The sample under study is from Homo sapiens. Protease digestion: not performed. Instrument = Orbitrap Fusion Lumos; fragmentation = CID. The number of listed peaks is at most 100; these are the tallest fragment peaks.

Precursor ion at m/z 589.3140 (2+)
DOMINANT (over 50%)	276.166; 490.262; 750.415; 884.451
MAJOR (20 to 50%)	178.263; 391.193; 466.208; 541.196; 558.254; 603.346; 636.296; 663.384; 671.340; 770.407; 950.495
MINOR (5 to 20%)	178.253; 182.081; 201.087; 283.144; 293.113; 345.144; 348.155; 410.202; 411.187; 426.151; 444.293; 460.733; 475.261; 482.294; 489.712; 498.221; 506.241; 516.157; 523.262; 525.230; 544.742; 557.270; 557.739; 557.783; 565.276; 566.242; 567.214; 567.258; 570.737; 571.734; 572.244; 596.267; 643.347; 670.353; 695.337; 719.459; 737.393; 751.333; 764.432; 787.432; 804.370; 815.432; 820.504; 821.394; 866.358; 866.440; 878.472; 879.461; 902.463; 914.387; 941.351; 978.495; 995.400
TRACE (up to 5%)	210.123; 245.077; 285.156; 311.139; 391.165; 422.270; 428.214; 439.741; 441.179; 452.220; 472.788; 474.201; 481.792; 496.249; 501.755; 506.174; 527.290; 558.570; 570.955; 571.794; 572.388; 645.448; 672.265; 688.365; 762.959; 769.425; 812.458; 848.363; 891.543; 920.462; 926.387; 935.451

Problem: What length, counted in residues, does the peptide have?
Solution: Its length is 10 residues.

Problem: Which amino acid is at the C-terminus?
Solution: Arginine, i.e. R.

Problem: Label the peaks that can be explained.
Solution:
mz,ion
884.451,b8-H2O
276.166,y2
490.262,y4
750.415,y6
950.495,y8
603.346,y5
671.340,b6-NH3
391.193,y3
558.254,b5-NH3
770.407,b7-NH3
411.187,b4-NH3
902.463,b8
879.461,y7
201.087,internal-AE
348.155,internal-AEF
557.270,b5-H2O
787.432,b7
670.353,b6-H2O
410.202,b4-H2O
210.123,b2-H2O
769.425,b7-H2O
428.214,b4
688.365,b6

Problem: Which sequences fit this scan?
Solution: QVAEFIVDTR
Assignment confidence: 0.99

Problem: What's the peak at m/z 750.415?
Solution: mz=750.415; ion=y6; description=the last 6 residues (FIVDTR), charge 1+

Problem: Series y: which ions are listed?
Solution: y2, y3, y4, y5, y6, y7 and y8.

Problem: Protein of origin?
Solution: Filamin-C (FLNC, Q14315), residues 2058 to 2067.

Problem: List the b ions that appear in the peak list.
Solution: b4, b6, b7 and b8.